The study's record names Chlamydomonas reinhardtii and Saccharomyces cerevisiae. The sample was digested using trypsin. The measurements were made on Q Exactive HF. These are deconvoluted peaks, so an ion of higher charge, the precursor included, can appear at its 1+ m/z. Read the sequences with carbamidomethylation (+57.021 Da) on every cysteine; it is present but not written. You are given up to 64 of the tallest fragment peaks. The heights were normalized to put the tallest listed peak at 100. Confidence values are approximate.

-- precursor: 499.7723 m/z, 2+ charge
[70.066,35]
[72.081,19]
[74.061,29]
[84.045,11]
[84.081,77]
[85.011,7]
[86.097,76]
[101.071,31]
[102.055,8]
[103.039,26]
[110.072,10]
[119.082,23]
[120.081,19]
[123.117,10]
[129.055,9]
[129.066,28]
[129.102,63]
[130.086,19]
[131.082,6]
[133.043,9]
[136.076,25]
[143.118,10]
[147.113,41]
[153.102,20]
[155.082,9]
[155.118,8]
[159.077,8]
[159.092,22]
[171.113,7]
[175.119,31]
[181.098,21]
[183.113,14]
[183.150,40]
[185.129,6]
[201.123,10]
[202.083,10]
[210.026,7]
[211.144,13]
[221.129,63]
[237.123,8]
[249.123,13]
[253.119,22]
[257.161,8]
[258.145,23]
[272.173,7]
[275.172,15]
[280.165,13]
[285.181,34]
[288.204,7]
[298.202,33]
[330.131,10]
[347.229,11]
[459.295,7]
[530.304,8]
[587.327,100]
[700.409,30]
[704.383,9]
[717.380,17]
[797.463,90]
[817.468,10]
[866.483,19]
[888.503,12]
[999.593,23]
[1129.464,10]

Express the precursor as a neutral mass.
Result 997.530 Da; calc: (m/z − 1.00728) × 2.

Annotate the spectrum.
70.066 → immonium P
84.045 → immonium Q-NH3
86.097 → immonium L/I
101.071 → immonium Q
175.119 → y1
202.083 → b3
288.204 → y2
530.304 → y4
587.327 → y5
700.409 → y6
797.463 → y7
866.483 → y8-H2O

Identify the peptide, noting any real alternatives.
GGSPIGNQLR (very high, 99%)

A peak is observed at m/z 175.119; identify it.
The peak at m/z 175.119 is y1: the last residue (R), charge 1+.

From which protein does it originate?
ATP-dependent RNA helicase DED1 (DED1, P06634, Saccharomyces cerevisiae), residues 261 to 270.

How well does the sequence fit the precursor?
Theoretical m/z = 499.7725, thus error = -0.4 ppm.

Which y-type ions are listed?
y1, y2, y4, y5, y6 and y7.